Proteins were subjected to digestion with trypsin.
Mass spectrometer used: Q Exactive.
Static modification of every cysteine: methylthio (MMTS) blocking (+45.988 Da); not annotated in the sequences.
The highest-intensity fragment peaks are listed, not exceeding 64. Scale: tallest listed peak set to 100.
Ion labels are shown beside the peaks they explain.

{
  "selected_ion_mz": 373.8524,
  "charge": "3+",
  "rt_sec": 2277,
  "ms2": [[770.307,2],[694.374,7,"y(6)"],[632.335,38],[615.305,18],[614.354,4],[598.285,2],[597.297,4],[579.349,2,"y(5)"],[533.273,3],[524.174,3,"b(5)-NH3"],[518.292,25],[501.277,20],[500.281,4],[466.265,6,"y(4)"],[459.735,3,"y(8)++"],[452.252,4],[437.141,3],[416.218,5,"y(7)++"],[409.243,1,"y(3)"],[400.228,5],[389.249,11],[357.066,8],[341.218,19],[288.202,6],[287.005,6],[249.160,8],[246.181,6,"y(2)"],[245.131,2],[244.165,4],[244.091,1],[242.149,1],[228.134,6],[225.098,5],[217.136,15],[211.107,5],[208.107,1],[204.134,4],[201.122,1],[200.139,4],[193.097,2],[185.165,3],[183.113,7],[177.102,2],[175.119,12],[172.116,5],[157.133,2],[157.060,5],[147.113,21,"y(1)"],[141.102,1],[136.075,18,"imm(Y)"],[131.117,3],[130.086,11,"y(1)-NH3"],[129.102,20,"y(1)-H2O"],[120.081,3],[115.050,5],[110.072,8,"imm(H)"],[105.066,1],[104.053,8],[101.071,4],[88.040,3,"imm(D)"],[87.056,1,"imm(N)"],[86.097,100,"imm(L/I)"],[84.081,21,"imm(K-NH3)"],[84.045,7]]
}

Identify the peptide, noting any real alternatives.
SNSHDLGYVK, probability 0.99